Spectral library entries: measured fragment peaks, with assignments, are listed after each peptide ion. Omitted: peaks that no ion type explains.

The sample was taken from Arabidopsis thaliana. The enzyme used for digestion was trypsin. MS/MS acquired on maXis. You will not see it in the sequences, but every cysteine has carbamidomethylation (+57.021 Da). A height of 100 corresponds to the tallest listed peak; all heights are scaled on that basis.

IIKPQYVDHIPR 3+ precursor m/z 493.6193
226.118 = 23 (internal-PQ)
253.093 = 16 (internal-DH)
272.172 = 69 (y2)
385.256 = 33 (y3)
389.182 = 16 (internal-PQY)
505.260 = 16 (y8-H2O++)
522.315 = 100 (y4)
562.796 = 29 (y9++)
617.843 = 14 (y10-H2O++)
626.840 = 11 (y10++)
637.342 = 64 (y5)
736.412 = 31 (y6)
740.336 = 16 (internal-PQYVDH)
899.475 = 91 (y7)
1010.507 = 16 (y8-NH3)
1027.533 = 17 (y8)
1124.584 = 34 (y9)
Confidence in the match: 0.99